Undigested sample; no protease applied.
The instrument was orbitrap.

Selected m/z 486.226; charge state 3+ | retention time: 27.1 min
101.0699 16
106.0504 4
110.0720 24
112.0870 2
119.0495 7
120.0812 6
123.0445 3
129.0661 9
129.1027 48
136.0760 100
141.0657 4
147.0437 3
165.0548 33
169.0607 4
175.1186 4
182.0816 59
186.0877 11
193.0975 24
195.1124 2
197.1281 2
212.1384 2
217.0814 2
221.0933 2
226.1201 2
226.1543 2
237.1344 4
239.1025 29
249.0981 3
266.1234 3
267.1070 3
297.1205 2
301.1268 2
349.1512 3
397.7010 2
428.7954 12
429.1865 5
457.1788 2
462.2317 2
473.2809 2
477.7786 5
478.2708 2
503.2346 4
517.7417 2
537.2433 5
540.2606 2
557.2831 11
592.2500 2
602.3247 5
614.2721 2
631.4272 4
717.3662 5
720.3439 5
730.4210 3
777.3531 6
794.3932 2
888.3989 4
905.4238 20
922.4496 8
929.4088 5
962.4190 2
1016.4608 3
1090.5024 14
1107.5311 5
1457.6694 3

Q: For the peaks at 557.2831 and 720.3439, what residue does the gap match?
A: The match is tyrosine (Y): gap 163.0608, residue mass 163.0633.

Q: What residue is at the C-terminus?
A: Tyrosine [Y].

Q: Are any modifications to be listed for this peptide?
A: Modifications to report: none.

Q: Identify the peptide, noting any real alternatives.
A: KYQHYGQQGQGY
Reliability: 0.99

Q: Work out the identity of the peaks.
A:
101.0699: imm. Q
110.0720: imm. H
136.0760: imm. Y
182.0816: y1
186.0877: internal GQ
221.0933: y2-H2O
239.1025: y2
266.1234: internal QH
301.1268: internal HY
349.1512: y3-H2O
429.1865: internal YQH
537.2433: b9-NH3^2
540.2606: b4-NH3
557.2831: b4
592.2500: internal YQHY
720.3439: b5
888.3989: b7-NH3
905.4238: b7
1016.4608: b8-NH3
1090.5024: b9